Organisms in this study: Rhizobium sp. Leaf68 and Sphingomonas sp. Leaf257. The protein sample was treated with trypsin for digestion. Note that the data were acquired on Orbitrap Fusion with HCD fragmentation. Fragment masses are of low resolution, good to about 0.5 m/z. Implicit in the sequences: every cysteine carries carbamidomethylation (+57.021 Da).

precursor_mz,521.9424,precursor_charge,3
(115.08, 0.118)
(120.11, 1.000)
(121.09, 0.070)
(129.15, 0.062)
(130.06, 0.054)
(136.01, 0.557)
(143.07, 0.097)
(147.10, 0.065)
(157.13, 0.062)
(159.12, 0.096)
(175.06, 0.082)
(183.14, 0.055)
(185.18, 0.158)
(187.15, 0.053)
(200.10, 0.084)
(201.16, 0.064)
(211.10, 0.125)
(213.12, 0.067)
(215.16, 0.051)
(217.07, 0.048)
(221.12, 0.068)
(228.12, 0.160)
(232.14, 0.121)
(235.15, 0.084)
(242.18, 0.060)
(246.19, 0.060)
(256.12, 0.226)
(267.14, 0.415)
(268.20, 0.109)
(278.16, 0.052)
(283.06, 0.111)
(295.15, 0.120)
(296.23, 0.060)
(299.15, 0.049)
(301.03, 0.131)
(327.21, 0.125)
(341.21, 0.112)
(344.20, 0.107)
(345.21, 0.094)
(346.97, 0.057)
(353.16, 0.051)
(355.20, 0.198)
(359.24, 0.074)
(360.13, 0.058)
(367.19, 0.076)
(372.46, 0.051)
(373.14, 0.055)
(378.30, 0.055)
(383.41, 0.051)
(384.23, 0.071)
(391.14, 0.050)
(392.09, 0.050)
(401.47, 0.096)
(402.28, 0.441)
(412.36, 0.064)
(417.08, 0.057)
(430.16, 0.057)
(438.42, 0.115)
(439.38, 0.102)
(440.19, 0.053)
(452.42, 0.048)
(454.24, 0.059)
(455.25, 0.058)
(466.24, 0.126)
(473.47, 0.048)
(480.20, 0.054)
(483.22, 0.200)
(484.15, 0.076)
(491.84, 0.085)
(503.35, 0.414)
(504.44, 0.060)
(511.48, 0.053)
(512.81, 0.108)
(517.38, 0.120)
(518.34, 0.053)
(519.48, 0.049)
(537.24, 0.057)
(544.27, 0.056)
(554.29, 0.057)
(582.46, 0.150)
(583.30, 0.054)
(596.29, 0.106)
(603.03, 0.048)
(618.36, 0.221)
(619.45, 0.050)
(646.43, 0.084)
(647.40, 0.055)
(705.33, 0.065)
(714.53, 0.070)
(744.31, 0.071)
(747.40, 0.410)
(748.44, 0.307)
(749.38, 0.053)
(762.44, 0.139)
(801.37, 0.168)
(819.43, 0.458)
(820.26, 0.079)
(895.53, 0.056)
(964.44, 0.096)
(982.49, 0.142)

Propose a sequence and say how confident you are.
AALVQVYGGSDTGLGR - 0.99

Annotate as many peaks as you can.
* 115.08 = a2
* 136.01 = immonium Y
* 143.07 = b2
* 157.13 = y1-H2O
* 175.06 = y1
* 215.16 = y2-NH3
* 228.12 = a3
* 232.14 = y2
* 256.12 = b3
* 327.21 = y3-H2O
* 345.21 = y3
* 355.20 = b4
* 384.23 = y4-H2O
* 402.28 = y4
* 466.24 = b5-NH3
* 491.84 = y10 2+
* 503.35 = y5
* 504.44 = y5 isotope
* 582.46 = b6
* 583.30 = b6 isotope
* 596.29 = y12-H2O 2+
* 618.36 = y6
* 619.45 = y6 isotope
* 705.33 = y7
* 762.44 = y8
* 801.37 = y9-H2O
* 819.43 = y9
* 820.26 = y9 isotope
* 964.44 = y10-H2O
* 982.49 = y10